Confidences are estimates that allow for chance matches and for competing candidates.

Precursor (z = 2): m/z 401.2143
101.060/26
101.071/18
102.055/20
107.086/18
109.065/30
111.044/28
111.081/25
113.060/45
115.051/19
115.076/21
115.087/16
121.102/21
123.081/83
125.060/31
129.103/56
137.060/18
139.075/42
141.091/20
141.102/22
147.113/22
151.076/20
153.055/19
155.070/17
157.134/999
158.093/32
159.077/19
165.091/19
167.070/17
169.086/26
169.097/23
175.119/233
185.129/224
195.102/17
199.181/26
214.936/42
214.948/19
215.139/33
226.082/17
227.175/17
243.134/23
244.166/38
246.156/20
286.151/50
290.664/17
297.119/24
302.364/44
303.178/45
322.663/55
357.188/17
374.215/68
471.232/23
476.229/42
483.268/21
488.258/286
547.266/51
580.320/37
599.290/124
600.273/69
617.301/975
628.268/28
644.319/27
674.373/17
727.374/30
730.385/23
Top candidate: AIENAQR
Match probability: 0.99
PTMs: none
Monoisotopic mass: 800.4141 Da
Mass error: -0.0 ppm
Bond coverage: 6 of 6
Protein's organism: Legionella pneumophila
Observed mass: 800.414 Da
Order not shown by the fragments: none
Matched peaks: 101.071 = Q immonium | 102.055 = E immonium | 157.134 = a2 | 158.093 = y1-NH3 | 175.119 = y1 | 185.129 = b2 | 215.139 = int(IE-CO) | 243.134 = int(IE) | 286.151 = y2-NH3 | 303.178 = y2 | 357.188 = y3-NH3 | 374.215 = y3 | 471.232 = y4-NH3 | 488.258 = y4 | 599.290 = y5-H2O | 600.273 = y5-NH3 | 617.301 = y5 | 730.385 = y6

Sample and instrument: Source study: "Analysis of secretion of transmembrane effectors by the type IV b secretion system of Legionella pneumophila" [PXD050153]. Sample organism: Legionella pneumophila. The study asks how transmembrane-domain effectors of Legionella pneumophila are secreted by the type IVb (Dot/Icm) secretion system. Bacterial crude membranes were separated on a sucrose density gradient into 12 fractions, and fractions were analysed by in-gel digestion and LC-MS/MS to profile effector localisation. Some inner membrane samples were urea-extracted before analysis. Protease used: trypsin. The measurements used Q Exactive as the mass spectrometer and HCD for fragmentation.